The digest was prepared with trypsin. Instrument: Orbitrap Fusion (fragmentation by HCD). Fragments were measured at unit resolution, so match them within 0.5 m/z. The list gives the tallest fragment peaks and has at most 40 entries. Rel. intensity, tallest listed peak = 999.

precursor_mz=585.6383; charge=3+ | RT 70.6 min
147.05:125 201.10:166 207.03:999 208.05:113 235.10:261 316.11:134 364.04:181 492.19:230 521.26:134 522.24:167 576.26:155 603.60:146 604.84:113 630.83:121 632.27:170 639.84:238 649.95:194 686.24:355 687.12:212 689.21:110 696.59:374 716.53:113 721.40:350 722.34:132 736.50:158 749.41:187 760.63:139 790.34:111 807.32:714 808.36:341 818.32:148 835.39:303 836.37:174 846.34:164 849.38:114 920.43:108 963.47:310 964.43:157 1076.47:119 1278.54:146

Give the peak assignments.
{"147.05": "y1", "492.19": "b4", "521.26": "y4", "576.26": "y10(2+)", "632.27": "y11(2+) or y5-H2O", "696.59": "y12(2+)", "721.40": "y6", "722.34": "y6 13C", "790.34": "b7-NH3", "807.32": "b7", "808.36": "b7 13C", "818.32": "y7-NH3", "835.39": "y7", "836.37": "y7 13C", "920.43": "b8"}

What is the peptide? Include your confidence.
KAYELSDINAENFIK [99%]

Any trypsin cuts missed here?
1 left uncut: after K1.

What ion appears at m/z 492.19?
m/z: 492.19 | Ion: b4 | Description: the first 4 residues (KAYE), charge 1+